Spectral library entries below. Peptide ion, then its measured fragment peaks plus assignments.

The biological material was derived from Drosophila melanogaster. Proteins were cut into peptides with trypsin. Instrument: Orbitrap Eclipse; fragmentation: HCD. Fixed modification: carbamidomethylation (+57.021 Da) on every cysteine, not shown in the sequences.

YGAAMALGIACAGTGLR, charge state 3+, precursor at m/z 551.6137
136.076: 423 "Y immonium"
137.060: 255
143.118: 225 "LG-CO internal"
147.113: 91
155.081: 125
157.133: 91 "AL-CO internal"
159.092: 104
161.060: 54
163.075: 283
171.113: 118 "LG internal"
173.128: 104
175.119: 389 "y1"
177.112: 227
181.086: 180
185.128: 68 "AL internal"
186.124: 60
187.144: 146
189.091: 182
197.128: 64
199.180: 205
200.139: 57
201.123: 99
204.080: 104 "AC-CO internal"
207.102: 85
212.103: 116
215.048: 55
221.092: 122 "b2"
225.112: 127
227.175: 107
232.075: 126 "AC internal"
233.117: 55
240.134: 70
242.150: 111 "ALG internal"
242.187: 61
243.145: 56 "y5-H2O++"
269.139: 353
274.122: 65 "b3-H2O"
292.130: 111 "b3"
305.182: 62
310.159: 70
337.187: 64
345.224: 145 "y3"
358.680: 56 "y7-H2O++"
363.167: 73 "b4"
367.685: 118 "y7++"
384.233: 59
397.238: 62
402.181: 66 "GIAC internal"
411.233: 65
419.741: 63
420.241: 82
433.276: 67
446.271: 121 "y4"
455.260: 139
473.748: 87
479.748: 63
485.283: 216 "y5-H2O"
503.293: 914 "y5"
511.802: 306
515.263: 66
549.315: 58
560.329: 64
565.244: 181 "b6"
568.343: 396
568.845: 590
572.286: 58
574.330: 811 "y6"
604.309: 78
616.376: 78
622.264: 84
624.885: 370
625.386: 458
633.306: 58
639.356: 85
674.454: 57
678.328: 62 "b7"
681.426: 223
681.928: 406
690.329: 61
707.353: 87 "a8"
717.339: 208 "b8-H2O"
722.393: 183
731.462: 93
734.360: 1000 "y7"
735.354: 508 "b8"
740.404: 219
787.390: 66 "y8-H2O"
805.398: 997 "y8"
810.495: 54
811.474: 193
821.446: 60
821.524: 66
839.472: 282
848.430: 74 "b9"
849.434: 144
859.022: 78
918.482: 67 "y9"
946.487: 313
952.555: 166
975.501: 222 "y10"
Match confidence: 99%